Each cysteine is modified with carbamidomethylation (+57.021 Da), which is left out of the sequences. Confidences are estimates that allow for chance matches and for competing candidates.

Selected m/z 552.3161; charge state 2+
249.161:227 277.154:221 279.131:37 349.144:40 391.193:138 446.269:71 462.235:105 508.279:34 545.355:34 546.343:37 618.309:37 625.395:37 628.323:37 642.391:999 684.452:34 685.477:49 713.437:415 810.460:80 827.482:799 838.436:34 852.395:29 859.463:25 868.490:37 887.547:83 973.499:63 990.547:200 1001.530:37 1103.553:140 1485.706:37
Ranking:
1) IYNAPVATVR 99%
Mods: none | Calculated monoisotopic mass: 1102.6135 Da | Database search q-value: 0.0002 | Precursor neutral mass: 1102.618 Da
Fragment assignments: y6 (642.391), y8 (827.482), y7 (713.437), a2 (249.161), b2 (277.154), y9 (990.547), b3 (391.193), b4 (462.235), y8-17 (810.460), y4 (446.269), y9-17 (973.499)

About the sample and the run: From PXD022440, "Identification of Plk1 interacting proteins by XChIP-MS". The material is from Xenopus laevis. The sample: material: chromatin immunoprecipitate from sperm nuclei replicated in egg extract; extract: formaldehyde cross-linked chromatin immunoprecipitation, in-gel tryptic digest. The protease used was trypsin. Instrument: TripleTOF 4600.